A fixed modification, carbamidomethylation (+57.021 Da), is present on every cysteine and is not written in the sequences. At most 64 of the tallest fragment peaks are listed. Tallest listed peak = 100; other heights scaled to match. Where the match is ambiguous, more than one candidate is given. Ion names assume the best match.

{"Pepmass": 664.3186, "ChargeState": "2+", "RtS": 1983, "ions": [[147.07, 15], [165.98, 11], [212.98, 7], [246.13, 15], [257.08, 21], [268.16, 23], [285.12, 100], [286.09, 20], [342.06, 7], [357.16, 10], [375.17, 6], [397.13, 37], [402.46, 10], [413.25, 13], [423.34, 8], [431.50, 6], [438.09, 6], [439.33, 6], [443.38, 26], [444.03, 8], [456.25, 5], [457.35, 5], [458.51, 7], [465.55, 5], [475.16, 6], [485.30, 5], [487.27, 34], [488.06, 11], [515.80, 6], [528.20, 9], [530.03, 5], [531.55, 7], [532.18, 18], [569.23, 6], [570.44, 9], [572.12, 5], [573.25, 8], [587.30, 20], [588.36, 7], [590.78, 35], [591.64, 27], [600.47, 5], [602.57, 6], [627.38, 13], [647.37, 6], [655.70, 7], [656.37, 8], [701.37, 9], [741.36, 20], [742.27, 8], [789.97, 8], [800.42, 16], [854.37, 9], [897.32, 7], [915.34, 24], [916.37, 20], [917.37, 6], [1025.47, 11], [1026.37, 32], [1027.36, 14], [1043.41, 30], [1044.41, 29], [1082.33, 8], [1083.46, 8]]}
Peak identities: y1 147.07, y2 246.13, y3 375.17, y5 587.30, y6 701.37, y7 800.42, y8 915.34, y9 1043.41, y10 2+ 590.78, b2 285.12, b3 413.25, b4 528.20, b5 627.38, b6 741.36, b9 1082.33, y3-H2O 357.16, y5-H2O 569.23, y9-H2O 1025.47, a2 257.08, y5 isotope 588.36, b6 isotope 742.27
Candidate peptides:
#1 FHQDVNPDEVK [very strong, 99%]
Monoisotopic mass: 1326.6204 Da
From protein: Glutamate dehydrogenase (gluD, D6GU59)
Taxon: Filifactor alocis
Neutral mass: 1326.623 Da

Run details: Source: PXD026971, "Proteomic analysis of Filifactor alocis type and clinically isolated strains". The sample material stems from Filifactor alocis. The sample: material: cells; medium: fastidious anaerobe agar; time: 3 days; extract: tryptic digest (PreOmics iST). Proteolysis was carried out with trypsin. Acquisition: HCD on Orbitrap Fusion. Fragment tolerance: 0.5 m/z.